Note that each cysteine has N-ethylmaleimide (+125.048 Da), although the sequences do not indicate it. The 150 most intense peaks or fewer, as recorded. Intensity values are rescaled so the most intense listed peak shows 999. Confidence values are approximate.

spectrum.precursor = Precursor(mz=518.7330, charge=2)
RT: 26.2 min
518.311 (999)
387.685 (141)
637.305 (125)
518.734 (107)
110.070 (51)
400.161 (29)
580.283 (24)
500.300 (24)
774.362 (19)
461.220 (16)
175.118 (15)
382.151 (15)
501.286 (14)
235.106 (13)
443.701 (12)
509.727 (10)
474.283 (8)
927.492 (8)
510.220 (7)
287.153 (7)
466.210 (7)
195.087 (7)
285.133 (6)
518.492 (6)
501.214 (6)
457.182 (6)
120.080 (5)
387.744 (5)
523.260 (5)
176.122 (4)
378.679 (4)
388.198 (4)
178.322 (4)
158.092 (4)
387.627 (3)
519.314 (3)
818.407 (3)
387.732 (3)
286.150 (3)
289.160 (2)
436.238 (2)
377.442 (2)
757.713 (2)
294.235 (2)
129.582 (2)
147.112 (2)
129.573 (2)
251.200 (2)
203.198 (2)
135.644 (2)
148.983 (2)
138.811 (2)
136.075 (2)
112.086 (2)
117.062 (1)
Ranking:
  DFHGGSFGGR | very high
Mods: none; Chemical formula: C45H61N15O14; Calculated monoisotopic mass: 1035.4522 Da; Precursor error: -0.8 ppm; Share of listed intensity explained: 35%; Cleavages seen: 7 of 9; Stretches of unproven order: S6-F7
Peak annotations: 110.070 -> imm H | 112.086 -> imm R-NH3 | 120.080 -> imm F | 158.092 -> y1-NH3 | 175.118 -> y1 | 176.122 -> y1 iso1 | 195.087 -> int(HG) | 235.106 -> a2 | 285.133 -> int(FH) | 289.160 -> y3 | 378.679 -> y8-H2O++ | 382.151 -> b3-H2O | 387.685 -> y8++ | 400.161 -> b3 | 457.182 -> b4 | 461.220 -> y9++ | 509.727 -> precursor-H2O++ | 510.220 -> precursor-NH3++ | 518.734 -> precursor++ | 523.260 -> y5 | 580.283 -> y6 | 637.305 -> y7 | 774.362 -> y8

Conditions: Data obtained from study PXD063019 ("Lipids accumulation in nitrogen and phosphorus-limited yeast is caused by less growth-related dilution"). Species listed for the study: Yarrowia lipolytica and Rhodotorula toruloides. Sample details: strain: IFO0880; material: cells; method: label-free data-dependent acquisition, Orbitrap Fusion Lumos. Protease for the digest: trypsin. Fragmentation | HCD.